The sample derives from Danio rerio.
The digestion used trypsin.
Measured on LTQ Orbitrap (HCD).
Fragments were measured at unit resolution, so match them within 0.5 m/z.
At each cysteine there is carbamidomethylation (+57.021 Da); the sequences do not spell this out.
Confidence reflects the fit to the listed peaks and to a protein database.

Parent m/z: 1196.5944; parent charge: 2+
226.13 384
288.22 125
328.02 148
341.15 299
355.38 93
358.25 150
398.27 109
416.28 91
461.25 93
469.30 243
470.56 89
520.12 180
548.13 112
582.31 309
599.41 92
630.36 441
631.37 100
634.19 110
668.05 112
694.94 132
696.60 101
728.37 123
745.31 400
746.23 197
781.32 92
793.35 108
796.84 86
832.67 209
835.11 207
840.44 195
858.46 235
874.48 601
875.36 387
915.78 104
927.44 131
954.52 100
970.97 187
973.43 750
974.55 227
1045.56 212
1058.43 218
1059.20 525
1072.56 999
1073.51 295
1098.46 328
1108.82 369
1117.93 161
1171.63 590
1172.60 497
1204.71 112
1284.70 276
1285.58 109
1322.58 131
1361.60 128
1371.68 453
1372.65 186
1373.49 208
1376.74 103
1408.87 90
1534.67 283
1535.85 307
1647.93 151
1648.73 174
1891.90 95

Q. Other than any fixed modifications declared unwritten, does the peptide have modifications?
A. No, nothing to report.

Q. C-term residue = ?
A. Arginine, symbol R.

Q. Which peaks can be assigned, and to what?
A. 288.22 -> y2 +IR, 630.36 -> y5 +NNN, 874.48 -> y7 +ED, 973.43 -> y8 +V, 1072.56 -> y9 +V, 1171.63 -> y10 +V, 1284.70 -> y11 +L, 1371.68 -> y12 +S, 1534.67 -> y13 +Y, 1058.43 -> y18++, 858.46 -> b7, 599.41 -> b5-H2O, 840.44 -> b7-H2O, 1204.71 -> b10-NH3, 728.37 -> b6-NH3 or y6-NH3, 745.31 -> y6 or b6, 1647.93 -> y14 or b14, 631.37 -> y5 M+1, 875.36 -> y7 M+1, 974.55 -> y8 M+1, 1073.51 -> y9 M+1, 1172.60 -> y10 M+1, 1285.58 -> y11 M+1, 1372.65 -> y12 M+1, 1535.85 -> y13 M+1

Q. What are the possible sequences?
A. FEPQDQLYSLVVVEDNNNIR (near certain)

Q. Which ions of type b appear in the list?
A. b7.

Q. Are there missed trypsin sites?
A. None.

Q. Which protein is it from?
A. Pregnancy zone protein isoform X5 (a2m3a, A0A8M6YXV1), residues 173 to 192.